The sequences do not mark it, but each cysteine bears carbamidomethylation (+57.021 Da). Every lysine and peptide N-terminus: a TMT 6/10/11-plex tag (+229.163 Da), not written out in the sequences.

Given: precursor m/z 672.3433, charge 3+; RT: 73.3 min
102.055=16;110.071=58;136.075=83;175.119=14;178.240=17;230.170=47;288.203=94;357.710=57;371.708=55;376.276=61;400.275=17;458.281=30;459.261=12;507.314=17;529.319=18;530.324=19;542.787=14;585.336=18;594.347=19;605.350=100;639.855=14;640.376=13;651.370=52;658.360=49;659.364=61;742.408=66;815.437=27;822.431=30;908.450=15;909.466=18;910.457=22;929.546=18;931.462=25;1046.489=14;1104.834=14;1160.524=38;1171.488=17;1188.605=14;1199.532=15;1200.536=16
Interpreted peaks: y1 +R = 175.119; y2 +L = 288.203; y8 = 931.462; y9 +D = 1046.489; y10 +N = 1160.524; b2 +VE = 458.281; b3 +F = 605.350; b4 +H = 742.408; b4++ = 371.708; b7++ +IND = 542.787; Imm-E = 102.055; Imm-H = 110.071; intact tag = 230.170
Rank 1: VEFHINDNSNNVDLR
Probability: 0.99
Lower-ranked matches: -
Formula: C83[13C]4H136N25[15N]O29
Calculated mass: 2014.0071 Da
Matched intensity: 44%
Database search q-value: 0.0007
Taxon: Felis catus

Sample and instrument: Sample: Felis catus. Sample conditions: material: kidney medulla. The proteins had been digested by trypsin. The experiment used Orbitrap Fusion Lumos as its mass spectrometer.